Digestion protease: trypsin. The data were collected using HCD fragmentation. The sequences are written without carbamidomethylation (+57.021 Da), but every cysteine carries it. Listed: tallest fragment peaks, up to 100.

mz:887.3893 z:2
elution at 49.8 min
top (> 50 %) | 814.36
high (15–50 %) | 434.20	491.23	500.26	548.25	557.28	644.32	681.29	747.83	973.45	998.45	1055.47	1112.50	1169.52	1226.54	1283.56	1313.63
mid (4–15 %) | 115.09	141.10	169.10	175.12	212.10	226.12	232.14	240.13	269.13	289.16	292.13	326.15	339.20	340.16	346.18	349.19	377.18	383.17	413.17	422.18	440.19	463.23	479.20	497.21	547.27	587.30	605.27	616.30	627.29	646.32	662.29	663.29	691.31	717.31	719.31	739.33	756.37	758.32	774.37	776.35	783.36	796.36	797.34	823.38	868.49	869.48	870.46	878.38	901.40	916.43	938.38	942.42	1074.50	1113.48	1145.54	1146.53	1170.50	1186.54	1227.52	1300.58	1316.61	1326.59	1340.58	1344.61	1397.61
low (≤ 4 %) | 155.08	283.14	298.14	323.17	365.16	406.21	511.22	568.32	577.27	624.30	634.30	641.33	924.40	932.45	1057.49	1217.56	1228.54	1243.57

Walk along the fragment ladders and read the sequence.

With a charge of 2+, the precursor at m/z 887.3893 amounts to 1772.764 Da as a neutral molecule.

For the y series, read from the C-terminus and start from water plus a proton (19.018):
y1 175.12: +156.10 = R
y2 232.14: +57.02 = G
y3 289.16: +57.02 = G
y4 346.18: +57.02 = G
y6 500.26: +154.08 = a mass that would fit G + P
y7 557.28: +57.02 = G
y8 717.31: +160.03 = C(+57.02)
y9 814.36: +97.05 = P
y10 901.40: +87.04 = S
y11 998.45: +97.05 = P
y12 1055.47: +57.02 = G
y13 1112.50: +57.03 = G
y14 1169.52: +57.02 = G
y15 1226.54: +57.02 = G
y16 1283.56: +57.02 = G
y17 1340.58: +57.02 = G
y18 1397.61: +57.03 = G
Going from the last y ion to the whole peptide (MH+): 376.16 = an unresolved gap

b ions read from the N-terminal end; the starting point is a proton (1.007):
b(n) 377.18: +376.17 = an unresolved gap
b(n) 434.20: +57.02 = G
b(n) 491.23: +57.03 = G
b(n) 548.25: +57.02 = G
b(n) 605.27: +57.02 = G
b(n) 662.29: +57.02 = G
b(n) 719.31: +57.02 = G
b(n) 776.35: +57.04 = G

Together the steps give (376.17 Da)GGGGGGGPSPCG(154.08 Da)GGGR, with each open stretch written as its mass.

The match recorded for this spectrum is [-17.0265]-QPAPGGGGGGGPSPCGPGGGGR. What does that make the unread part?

Gap 376.17 -> [-17.0265]-QPAP (376.175)
Gap 154.08 -> PG (154.074)
The whole peptide comes to 1772.765 Da, against 1772.764 measured.

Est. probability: 0.99
Marked peaks:
m/z 141.10: int. PA-CO
m/z 155.08: int. PG
m/z 169.10: int. PA
m/z 175.12: y1
m/z 212.10: int. PGG
m/z 226.12: int. APG
m/z 232.14: y2
m/z 269.13: int. PGGG
m/z 283.14: int. APGG
m/z 289.16: y3
m/z 323.17: int. PAPG
m/z 326.15: int. PGGGG
m/z 346.18: y4
m/z 349.19: a4
m/z 377.18: b4
m/z 383.17: int. PGGGGG
m/z 406.21: a5
m/z 434.20: b5
m/z 463.23: a6
m/z 491.23: b6
m/z 500.26: y6
m/z 548.25: b7
m/z 557.28: y7
m/z 577.27: a8
m/z 605.27: b8
m/z 634.30: a9
m/z 662.29: b9
m/z 691.31: a10
m/z 717.31: y8
m/z 719.31: b10
m/z 747.83: y19(2+)
m/z 758.32: b11-H2O
m/z 776.35: b11
m/z 797.34: y9-NH3
m/z 814.36: y9
m/z 878.38: precursor-H2O(2+)
m/z 901.40: y10
m/z 942.42: b13-H2O
m/z 998.45: y11
m/z 1055.47: y12
m/z 1112.50: y13
m/z 1169.52: y14
m/z 1226.54: y15
m/z 1283.56: y16
m/z 1340.58: y17
m/z 1397.61: y18